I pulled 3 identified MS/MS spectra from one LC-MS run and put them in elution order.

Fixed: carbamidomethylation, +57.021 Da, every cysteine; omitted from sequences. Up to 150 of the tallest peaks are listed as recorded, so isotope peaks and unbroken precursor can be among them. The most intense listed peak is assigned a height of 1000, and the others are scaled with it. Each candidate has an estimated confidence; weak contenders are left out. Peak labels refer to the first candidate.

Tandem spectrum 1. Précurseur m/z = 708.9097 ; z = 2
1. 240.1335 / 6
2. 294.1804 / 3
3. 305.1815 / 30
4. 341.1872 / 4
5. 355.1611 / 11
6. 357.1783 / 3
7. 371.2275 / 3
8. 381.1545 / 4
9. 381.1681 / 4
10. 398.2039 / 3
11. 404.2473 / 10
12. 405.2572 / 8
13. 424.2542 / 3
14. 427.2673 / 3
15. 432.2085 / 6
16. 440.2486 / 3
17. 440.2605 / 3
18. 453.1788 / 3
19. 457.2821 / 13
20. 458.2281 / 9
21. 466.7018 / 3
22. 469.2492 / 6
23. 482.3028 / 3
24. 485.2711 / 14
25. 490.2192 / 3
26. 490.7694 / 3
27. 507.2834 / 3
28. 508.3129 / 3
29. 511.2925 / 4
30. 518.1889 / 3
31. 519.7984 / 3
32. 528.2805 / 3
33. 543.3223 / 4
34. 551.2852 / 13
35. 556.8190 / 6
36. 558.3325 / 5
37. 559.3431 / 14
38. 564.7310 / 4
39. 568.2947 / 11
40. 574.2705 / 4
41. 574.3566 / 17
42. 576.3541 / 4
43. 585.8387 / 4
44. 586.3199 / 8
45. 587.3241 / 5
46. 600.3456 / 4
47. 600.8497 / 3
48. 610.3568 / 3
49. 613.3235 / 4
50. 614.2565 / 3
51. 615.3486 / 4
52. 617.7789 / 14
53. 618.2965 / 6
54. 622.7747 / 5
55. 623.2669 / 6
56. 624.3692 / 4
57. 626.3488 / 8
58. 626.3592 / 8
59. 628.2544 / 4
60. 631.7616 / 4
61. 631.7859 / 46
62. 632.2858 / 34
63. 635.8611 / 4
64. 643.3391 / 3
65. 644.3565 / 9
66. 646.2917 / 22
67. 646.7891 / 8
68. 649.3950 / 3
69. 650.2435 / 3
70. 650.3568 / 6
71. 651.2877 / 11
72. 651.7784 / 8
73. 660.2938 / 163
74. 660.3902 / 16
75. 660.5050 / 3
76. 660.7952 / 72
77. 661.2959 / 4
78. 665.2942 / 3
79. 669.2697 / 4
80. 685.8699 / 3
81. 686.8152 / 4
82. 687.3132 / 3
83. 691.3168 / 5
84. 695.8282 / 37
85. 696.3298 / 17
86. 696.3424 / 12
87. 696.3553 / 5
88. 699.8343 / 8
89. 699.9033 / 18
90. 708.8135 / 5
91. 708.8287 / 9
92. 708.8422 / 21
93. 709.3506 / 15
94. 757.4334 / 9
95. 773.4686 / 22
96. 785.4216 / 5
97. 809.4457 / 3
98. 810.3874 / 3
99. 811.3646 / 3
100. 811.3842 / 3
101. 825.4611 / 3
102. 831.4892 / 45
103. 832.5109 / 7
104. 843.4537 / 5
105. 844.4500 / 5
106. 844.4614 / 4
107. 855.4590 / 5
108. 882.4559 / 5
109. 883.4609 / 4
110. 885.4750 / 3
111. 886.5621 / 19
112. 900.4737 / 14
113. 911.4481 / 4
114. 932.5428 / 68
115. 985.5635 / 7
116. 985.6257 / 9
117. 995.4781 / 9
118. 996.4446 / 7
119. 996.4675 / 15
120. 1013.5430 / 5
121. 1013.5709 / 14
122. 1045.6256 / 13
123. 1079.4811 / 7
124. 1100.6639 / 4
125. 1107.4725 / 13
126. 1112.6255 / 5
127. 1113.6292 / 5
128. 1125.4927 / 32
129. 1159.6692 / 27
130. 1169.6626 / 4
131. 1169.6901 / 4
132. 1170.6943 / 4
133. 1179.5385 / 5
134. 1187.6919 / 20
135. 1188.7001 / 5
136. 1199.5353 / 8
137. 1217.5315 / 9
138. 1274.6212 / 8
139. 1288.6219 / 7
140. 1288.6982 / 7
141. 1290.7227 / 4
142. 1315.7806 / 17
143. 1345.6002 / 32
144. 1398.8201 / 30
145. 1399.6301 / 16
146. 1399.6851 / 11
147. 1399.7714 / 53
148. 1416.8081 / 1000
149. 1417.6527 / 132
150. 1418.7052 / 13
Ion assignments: 305.1815 y_3 +SAK | 404.2473 y_4 +V | 574.3566 y_6 +GL | 831.4892 y_9 +GSI | 932.5428 y_10 +T | 1045.6256 y_11 +I | 1159.6692 y_12 +N | 1288.6982 y_13 +E | 485.2711 b_4 | 586.3199 b_5 +T | 643.3391 b_6 +G | 843.4537 b_8 +SI | 900.4737 b_9 +G | 1013.5709 b_10 +L | 507.2834 b_10(2+) | 1112.6255 b_11 +V | 556.8190 b_11(2+) | 635.8611 b_13(2+) +SA | 240.1335 b_2-H2O | 355.1611 b_3-NH3 | 357.1783 b_7-NH3(2+) | 615.3486 a_6 | 985.5635 a_10 | 699.9033 precursor-H2O(2+) | 1416.8081 precursor | 587.3241 b_5 13C | 844.4500 b_8 13C | 844.4614 b_8 13C | 1113.6292 b_11 13C
First choice: KENITGSIGLVSAK
Probability correct: 90%
PTMs: none
Molecular formula: C61H109N17O21
Calculated mass: 1415.7984 Da
Mass error: +4.6 ppm

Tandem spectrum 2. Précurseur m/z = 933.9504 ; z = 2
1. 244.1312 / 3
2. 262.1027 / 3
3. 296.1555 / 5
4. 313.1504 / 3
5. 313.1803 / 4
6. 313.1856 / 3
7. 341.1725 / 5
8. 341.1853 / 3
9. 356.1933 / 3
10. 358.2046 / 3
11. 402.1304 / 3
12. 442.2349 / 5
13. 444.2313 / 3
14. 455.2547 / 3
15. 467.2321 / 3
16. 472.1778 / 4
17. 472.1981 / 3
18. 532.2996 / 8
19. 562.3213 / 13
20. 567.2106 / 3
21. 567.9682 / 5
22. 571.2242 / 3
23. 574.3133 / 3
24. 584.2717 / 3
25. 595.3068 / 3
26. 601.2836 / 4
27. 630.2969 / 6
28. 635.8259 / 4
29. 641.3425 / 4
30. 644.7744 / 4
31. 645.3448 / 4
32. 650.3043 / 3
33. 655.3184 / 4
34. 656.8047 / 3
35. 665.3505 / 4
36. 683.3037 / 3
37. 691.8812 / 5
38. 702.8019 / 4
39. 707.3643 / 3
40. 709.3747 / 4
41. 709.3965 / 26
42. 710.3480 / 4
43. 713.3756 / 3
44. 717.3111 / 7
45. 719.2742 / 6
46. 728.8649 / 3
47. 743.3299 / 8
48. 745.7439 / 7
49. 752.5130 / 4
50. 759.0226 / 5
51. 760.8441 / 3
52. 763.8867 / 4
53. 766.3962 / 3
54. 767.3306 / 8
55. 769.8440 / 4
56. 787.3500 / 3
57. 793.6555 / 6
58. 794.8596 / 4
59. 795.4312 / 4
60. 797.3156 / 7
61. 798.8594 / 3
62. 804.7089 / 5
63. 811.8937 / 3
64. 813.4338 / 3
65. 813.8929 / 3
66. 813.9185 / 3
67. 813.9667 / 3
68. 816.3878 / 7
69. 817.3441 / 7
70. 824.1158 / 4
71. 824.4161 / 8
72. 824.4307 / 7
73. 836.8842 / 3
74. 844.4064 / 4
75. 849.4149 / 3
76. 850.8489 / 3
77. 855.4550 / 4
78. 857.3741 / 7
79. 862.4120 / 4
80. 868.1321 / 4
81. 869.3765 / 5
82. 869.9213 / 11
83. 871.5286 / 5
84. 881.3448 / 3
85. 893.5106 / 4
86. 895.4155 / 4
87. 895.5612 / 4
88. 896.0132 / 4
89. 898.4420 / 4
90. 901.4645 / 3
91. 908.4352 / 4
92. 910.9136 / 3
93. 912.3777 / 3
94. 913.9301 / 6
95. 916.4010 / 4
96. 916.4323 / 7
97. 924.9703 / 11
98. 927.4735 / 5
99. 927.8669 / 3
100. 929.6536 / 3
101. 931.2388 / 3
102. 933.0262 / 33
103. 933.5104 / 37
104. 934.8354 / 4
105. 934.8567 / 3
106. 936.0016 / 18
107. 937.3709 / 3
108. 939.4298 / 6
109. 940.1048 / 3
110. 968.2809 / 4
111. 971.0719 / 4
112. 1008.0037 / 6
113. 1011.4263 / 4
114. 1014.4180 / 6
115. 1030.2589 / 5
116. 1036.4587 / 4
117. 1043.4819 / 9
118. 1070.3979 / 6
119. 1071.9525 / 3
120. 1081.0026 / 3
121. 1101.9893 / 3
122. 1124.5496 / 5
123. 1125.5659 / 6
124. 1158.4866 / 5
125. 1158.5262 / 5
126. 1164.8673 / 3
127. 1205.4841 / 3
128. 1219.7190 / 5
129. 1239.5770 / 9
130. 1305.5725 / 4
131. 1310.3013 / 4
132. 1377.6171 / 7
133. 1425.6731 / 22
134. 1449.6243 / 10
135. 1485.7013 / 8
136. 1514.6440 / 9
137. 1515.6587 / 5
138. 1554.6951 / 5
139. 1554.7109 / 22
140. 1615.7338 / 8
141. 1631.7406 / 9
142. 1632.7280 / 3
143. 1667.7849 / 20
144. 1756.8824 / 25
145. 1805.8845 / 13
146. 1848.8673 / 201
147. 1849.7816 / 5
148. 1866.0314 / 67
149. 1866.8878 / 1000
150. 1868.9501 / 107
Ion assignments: 562.3213 y_6 | 709.3965 y_7 +F | 824.4161 y_8 +D | 1124.5496 y_11 +GKD | 1239.5770 y_12 +D | 1425.6731 y_13 +W | 1554.7109 y_14 +E | 1667.7849 y_15 +I | 869.9213 y_16(2+) +A | 313.1856 b_3 +QAI | 442.2349 b_4 +E | 743.3299 b_6 +WD | 1043.4819 b_9 +GKD | 1305.5725 b_11 +DF | 1449.6243 b_13 +GS | 644.7744 b_11-NH3(2+) | 767.3306 b_14-NH3(2+) | 1631.7406 b_15-H2O | 1866.8878 precursor
First choice: QAIEWDGKDDFGSTVAK
Probability correct: 90%
PTMs: none
Molecular formula: C82H123N21O29
Calculated mass: 1865.8796 Da
Mass error: +3.6 ppm

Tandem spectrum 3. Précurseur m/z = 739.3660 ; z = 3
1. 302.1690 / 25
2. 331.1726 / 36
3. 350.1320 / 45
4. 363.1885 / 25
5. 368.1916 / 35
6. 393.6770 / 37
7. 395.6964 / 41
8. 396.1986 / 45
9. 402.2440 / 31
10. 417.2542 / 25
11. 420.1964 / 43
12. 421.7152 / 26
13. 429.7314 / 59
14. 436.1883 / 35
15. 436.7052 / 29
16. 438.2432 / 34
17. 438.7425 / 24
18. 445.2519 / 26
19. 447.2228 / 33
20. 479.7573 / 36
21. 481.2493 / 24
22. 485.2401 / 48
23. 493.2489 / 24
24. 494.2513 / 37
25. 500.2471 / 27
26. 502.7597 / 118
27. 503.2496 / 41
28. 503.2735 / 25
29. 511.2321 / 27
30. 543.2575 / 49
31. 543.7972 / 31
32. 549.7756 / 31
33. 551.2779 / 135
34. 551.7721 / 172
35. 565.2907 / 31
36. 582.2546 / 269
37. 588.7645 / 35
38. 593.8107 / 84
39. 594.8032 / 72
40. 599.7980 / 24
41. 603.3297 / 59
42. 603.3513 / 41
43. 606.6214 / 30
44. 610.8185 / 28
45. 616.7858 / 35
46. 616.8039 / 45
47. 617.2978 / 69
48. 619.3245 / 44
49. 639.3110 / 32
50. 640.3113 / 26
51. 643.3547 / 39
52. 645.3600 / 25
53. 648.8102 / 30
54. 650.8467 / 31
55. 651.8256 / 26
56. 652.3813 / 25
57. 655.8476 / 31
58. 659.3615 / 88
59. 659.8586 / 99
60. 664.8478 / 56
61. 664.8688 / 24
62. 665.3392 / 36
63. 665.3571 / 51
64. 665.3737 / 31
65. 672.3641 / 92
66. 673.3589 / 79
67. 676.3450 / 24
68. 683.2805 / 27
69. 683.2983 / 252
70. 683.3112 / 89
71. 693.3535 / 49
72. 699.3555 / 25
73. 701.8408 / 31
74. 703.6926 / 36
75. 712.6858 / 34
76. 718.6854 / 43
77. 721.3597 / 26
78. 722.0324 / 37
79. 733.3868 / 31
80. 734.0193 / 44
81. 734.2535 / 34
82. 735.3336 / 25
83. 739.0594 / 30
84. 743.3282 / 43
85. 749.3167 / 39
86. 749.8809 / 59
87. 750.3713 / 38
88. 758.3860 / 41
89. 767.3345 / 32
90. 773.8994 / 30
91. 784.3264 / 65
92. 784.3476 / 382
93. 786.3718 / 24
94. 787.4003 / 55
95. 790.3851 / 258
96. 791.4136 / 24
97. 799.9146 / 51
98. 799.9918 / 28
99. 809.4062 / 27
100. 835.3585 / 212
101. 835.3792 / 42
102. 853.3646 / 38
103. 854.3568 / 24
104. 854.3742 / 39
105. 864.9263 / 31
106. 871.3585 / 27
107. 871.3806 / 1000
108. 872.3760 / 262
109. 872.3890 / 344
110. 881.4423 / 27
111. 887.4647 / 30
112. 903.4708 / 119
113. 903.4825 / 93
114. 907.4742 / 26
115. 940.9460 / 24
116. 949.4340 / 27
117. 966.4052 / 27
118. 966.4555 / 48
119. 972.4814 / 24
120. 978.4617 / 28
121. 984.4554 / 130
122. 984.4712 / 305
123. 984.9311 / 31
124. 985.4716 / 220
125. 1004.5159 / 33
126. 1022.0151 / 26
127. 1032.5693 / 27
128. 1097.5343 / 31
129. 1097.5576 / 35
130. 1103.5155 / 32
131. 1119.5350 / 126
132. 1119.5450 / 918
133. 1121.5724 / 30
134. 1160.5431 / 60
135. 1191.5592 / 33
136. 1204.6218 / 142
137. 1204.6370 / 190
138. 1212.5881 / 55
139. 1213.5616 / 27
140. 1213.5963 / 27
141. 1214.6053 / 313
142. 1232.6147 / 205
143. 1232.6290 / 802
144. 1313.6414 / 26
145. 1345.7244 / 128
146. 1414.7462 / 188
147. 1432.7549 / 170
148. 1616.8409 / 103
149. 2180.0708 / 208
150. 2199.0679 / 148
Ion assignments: 582.2546 y_4 | 683.2983 y_5 +T | 784.3476 y_6 +T | 871.3806 y_7 +S | 436.1883 y_7(2+) | 984.4554 y_8 +L | 1097.5576 y_9 +L | 1212.5881 y_10 +D | 1313.6414 y_11 +T | 417.2542 b_3 +LRF | 619.3245 b_5 +SD | 676.3450 b_6 +G | 790.3851 b_7 +N | 395.6964 b_7(2+) | 903.4708 b_8 +L | 1004.5159 b_9 +T | 502.7597 b_9(2+) | 1119.5450 b_10 +D | 1232.6290 b_11 +L | 1345.7244 b_12 +L | 673.3589 b_12(2+) | 1432.7549 b_13 +S | 767.3345 y_6-NH3 | 853.3646 y_7-H2O | 854.3568 y_7-NH3 | 966.4555 y_8-H2O | 648.8102 y_11-NH3(2+) | 494.2513 b_9-NH3(2+) | 551.2779 b_10-H2O(2+) | 551.7721 b_10-NH3(2+) | 1214.6053 b_11-H2O | 664.8478 b_12-NH3(2+) | 1414.7462 b_13-H2O | 758.3860 b_14-H2O(2+) | 1616.8409 b_15-H2O | 809.4062 b_15-NH3(2+) | 1204.6370 a_11 | 302.1690 internal-LST | 854.3742 y_7-H2O 13C | 872.3760 y_7 13C | 872.3890 y_7 13C | 1213.5963 y_10 13C
First choice: LRFSDGNLTDLLSTTYDER
Probability correct: 99%
PTMs: none
Molecular formula: C95H150N26O35
Calculated mass: 2215.0757 Da
Mass error: +0.2 ppm

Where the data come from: Sample organism: Chryseobacterium nematophagum. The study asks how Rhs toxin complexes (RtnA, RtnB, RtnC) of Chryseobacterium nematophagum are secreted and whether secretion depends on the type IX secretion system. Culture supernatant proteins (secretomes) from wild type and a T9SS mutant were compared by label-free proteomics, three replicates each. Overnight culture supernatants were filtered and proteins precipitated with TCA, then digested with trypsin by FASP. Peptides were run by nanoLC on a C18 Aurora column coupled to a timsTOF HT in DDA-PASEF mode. The sample: material: culture supernatant (secreted proteins); genotype: wild type; time: overnight culture; extract: TCA precipitation. Cleavage enzyme: trypsin. Measurements were performed with timsTOF HT as the instrument.